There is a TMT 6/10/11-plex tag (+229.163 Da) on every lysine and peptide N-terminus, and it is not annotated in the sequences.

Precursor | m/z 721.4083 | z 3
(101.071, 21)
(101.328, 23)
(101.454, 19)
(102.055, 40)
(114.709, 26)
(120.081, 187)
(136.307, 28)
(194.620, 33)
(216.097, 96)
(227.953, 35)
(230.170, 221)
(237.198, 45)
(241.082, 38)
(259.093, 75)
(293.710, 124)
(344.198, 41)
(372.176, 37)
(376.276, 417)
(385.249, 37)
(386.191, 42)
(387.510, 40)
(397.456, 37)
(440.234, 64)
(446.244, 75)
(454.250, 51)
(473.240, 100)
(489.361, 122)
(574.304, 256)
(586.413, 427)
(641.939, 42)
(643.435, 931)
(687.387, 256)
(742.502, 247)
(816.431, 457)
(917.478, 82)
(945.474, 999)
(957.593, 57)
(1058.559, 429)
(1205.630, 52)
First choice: SEQLEELFSQVGPLK
Probability correct: 99%
Other possibilities: none found
Molecular formula: C92[13C]8H162N20[15N]2O30
Calculated mass: 2161.2036 Da
Error: -0.3 ppm
Explained intensity: 89%
Bond coverage: 12 of 14
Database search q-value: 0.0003
Species: Canis lupus
Fragment ions:
- y(1), 376.276
- y(2), 489.361
- y(3), 586.413
- y(3)^2, 293.710
- y(4), 643.435
- y(5), 742.502
- y(7), 957.593
- b(2), 446.244
- b(3), 574.304
- b(4), 687.387
- b(5), 816.431
- b(6), 945.474
- b(7), 1058.559
- b(8), 1205.630
- a(6), 917.478
- SQ internal, 216.097
- EE-H2O internal, 241.082
- EE internal, 259.093
- LEE internal, 372.176
- imm Q, 101.071
- imm E, 102.055
- imm F, 120.081
- tag ion, 230.170

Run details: The specimen is from Canis lupus familiaris. Conditions of this sample: strain: MDCK-II. Digestion of the proteins employed trypsin. Acquisition instrument: Orbitrap Fusion Lumos.